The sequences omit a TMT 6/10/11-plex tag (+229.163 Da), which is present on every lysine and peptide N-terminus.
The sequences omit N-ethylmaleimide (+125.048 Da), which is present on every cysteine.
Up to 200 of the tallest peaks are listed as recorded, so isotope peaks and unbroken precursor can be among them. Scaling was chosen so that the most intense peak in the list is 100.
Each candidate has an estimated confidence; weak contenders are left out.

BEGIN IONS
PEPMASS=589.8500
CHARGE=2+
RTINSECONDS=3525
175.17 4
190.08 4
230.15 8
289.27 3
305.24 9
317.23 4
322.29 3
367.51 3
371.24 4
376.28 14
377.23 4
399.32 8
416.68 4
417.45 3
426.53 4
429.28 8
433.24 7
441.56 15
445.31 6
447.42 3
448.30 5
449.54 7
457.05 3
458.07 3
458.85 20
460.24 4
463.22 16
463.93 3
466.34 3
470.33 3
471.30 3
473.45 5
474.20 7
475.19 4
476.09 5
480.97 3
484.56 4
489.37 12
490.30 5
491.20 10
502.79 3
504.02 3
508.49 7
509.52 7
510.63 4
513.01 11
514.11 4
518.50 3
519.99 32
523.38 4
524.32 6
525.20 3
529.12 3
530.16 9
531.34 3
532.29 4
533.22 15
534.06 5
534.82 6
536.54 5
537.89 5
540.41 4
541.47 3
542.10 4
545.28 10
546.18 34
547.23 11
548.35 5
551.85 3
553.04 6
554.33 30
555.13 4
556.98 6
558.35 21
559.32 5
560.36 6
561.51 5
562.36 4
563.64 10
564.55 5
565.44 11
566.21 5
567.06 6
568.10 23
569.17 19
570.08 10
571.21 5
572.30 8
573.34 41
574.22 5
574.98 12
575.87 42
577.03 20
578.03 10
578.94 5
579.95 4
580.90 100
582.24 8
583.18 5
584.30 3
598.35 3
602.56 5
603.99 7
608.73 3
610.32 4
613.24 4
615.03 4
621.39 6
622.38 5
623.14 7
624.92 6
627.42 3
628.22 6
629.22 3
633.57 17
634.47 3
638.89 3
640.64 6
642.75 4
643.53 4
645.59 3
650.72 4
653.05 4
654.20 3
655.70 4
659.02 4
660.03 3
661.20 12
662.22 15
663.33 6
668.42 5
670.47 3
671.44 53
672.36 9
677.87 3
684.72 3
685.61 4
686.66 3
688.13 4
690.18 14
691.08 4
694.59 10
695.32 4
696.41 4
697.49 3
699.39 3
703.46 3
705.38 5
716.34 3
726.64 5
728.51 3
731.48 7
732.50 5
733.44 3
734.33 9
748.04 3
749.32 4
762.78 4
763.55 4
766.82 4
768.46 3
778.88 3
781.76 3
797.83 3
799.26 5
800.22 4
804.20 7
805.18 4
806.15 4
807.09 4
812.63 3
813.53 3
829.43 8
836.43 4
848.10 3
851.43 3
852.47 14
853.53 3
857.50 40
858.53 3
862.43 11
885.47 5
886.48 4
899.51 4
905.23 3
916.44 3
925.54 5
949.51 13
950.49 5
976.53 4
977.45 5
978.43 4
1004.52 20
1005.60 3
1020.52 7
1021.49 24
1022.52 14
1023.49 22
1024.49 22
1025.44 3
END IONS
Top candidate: SQLLWFR (very high)
Modifications: only the fixed ones | Chemical formula: C54[13C]4H88N13[15N]O12 | Calculated mass: 1177.6811 Da | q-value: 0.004 | Protein match: N-acetylglucosaminyl-phosphatidylinositol de-N-acetylase (Pigl, Q5SX19) | Protein positions: 228-234 | Taxon: Mus musculus | Precursor neutral mass: 1177.685 Da | Order not shown by the fragments: none
Annotation:
| m/z | ion |
|---|---|
| 580.90 | parent-H2O²⁺ |
| 671.44 | b4 |
| 857.50 | b5 |
| 558.35 | b3 |
| 1004.52 | b6 |
| 862.43 | y6 |
| 491.20 | y3-NH3 |
| 305.24 | y2-NH3 |
| 734.33 | y5 |
| 672.36 | b4 13C |
| 530.16 | a3 |
| 445.31 | b2 |
| 621.39 | y4 |
| 559.32 | b3 13C |
| 175.17 | y1 |
| 317.23 | b1 |
| 1005.60 | b6 13C |
| 858.53 | b5 13C |
| 322.29 | y2 |

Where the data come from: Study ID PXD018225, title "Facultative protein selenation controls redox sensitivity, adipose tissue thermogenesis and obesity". Source species: Mus musculus. The proteins had been digested by trypsin. Instrument: LTQ Orbitrap Velos; fragmentation: CID. Expect fragment mass errors of up to 0.5 m/z.